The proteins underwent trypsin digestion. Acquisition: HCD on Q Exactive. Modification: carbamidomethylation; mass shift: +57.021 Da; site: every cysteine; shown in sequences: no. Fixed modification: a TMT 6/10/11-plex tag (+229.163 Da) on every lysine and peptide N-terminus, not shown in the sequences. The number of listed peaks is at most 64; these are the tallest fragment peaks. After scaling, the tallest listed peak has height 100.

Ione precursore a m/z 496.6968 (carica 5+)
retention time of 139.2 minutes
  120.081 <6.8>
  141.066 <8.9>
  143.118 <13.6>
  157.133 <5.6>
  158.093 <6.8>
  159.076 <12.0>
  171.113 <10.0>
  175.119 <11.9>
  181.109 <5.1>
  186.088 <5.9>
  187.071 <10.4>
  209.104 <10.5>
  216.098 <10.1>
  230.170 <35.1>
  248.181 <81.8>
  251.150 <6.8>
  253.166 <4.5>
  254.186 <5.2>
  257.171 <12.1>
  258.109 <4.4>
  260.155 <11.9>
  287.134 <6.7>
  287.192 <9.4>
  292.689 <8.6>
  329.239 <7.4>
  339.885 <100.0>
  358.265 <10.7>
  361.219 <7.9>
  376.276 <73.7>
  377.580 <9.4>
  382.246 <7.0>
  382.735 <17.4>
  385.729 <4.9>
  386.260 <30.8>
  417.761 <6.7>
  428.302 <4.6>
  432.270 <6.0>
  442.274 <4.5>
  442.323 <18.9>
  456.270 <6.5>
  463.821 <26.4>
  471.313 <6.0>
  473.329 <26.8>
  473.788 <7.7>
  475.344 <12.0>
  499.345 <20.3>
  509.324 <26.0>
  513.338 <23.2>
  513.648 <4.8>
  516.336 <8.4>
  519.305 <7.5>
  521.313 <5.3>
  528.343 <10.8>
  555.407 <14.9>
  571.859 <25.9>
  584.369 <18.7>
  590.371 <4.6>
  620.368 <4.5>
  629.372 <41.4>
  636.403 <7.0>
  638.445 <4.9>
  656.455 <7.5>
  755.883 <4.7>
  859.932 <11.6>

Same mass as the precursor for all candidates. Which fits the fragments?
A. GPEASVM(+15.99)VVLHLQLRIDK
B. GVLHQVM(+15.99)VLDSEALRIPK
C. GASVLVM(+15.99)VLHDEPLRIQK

Final answer: B, GVLHQVM(+15.99)VLDSEALRIPK. b and y ions matched in the spectrum: 2 for A, 13 for B and 2 for C.

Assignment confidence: very high
Annotated peaks: intact tag 230.170, int LH 251.150, b1 287.192, a2 358.265, y1 376.276, b5(2+) 382.735, b2 386.260, y5(2+) 428.302, b6(2+) 432.270, y6(2+) 463.821, y2 473.329, b3 499.345, y7(2+) 528.343, y8(2+) 571.859, y9-H2O(2+) 620.368, y9(2+) 629.372, b4 636.403